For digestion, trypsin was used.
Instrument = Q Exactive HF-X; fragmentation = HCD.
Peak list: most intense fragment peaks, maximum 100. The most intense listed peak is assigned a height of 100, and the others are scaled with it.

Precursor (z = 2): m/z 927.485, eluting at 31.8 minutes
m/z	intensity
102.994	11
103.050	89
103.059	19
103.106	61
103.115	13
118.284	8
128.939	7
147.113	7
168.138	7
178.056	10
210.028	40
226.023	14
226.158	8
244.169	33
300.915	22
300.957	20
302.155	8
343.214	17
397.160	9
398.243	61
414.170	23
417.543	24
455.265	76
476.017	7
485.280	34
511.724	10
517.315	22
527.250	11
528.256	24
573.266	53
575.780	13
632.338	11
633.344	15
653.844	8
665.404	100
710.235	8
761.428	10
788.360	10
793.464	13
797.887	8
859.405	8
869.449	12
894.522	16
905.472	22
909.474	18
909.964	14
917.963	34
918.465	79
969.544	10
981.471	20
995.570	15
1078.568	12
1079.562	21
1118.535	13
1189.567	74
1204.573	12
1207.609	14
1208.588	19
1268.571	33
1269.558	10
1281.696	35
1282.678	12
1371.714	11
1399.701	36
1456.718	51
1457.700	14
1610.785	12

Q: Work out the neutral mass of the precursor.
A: Taking the proton mass 1.00728 off the m/z and then multiplying by 2 gives 1852.955 Da.

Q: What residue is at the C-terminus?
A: K, lysine.

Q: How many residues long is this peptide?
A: Number of residues: 19.

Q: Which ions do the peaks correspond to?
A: 147.113 [y1], 244.169 [y2], 398.243 [y4], 455.265 [y5], 665.404 [y7], 793.464 [y9], 894.522 [y10], 995.570 [y11], 1281.696 [y14], 343.214 [b3], 573.266 [b5], 788.360 [b7], 859.405 [b8], 1118.535 [b11], 1189.567 [b12], 1399.701 [b14], 1456.718 [b15], 1610.785 [b17], 226.158 [y2-18], 632.338 [y14-18^2], 918.465 [p-18^2]

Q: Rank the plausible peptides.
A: SVRDDSQATTGAPLGPGPK
P(correct): 99%
Runners-up: none

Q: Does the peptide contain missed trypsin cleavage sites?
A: 1, located after R3.